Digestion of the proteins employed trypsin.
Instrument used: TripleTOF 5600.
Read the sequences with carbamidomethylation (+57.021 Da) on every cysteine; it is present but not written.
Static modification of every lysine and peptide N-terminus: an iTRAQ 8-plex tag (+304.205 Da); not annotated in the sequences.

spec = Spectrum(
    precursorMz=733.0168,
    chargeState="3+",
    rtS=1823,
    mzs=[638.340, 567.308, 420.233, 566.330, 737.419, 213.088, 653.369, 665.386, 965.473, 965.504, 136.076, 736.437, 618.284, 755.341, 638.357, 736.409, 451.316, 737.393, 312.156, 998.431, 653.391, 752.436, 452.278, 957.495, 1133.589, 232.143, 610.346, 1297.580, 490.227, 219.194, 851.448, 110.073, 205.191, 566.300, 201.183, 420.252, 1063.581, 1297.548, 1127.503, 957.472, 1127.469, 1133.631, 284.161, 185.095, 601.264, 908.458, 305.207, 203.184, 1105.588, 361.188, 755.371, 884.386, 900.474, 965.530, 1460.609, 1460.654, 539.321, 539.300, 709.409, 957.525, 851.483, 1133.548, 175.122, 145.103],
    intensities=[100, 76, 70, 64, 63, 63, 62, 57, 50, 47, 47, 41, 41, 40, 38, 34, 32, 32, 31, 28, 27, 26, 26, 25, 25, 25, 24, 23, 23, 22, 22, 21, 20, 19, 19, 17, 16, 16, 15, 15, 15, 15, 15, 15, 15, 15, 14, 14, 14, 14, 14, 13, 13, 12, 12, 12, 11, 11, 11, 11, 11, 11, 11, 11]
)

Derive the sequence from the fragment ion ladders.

Taking the precursor at m/z 733.0168 with its charge of 3+, we get a neutral mass of 2196.029 Da.

y series | from C-terminus | start H2O + H+ (19.018):
y1 175.122: +156.104 = R
y2 232.143: +57.021 = G
y3 361.188: +129.045 = E
y4 490.227: +129.039 = E
y5 618.284: +128.057 = Q
y6 755.341: +137.057 = H
y7 884.386: +129.045 = E
y8 998.431: +114.045 = N
y9 1127.469: +129.038 = E
y11 1297.580: +170.111 = a gap that could be A + V, or G + L/I
y12 1460.654: +163.074 = Y
Remainder from the last y ion to MH+: 736.38 = a gap of unknown composition

Here is the b series, read from the N-terminus and starting from a proton (1.007):
b1 420.233: +419.226 = D with the terminal +304.21
b2 567.308: +147.075 = F
b3 638.340: +71.032 = A
b4 737.419: +99.079 = V
b5 900.474: +163.055 = Y
b6 957.495: +57.021 = G

The complement of y 1127.469 lies 113.08 from b 957.495: L/I

Peptide matched to the spectrum: DFAVYGLENEHQEEGR, computed mass 2196.039 Da. The masses do not tell L from I, so that choice is not read from the ladders.

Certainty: confident, 99%
Fragment matches: imm H (110.073); imm Y (136.076); y1 (175.122); y2 (232.143); y3 (361.188); b1 (420.233); y4 (490.227); a2 (539.321); b2 (567.308); y5-NH3 (601.264); a3 (610.346); y5 (618.284); b3 (638.340); b4 (737.419); y6 (755.341); y7 (884.386); b5 (900.474); b6 (957.495); y8 (998.431); y9 (1127.469); y11 (1297.580); y12 (1460.654)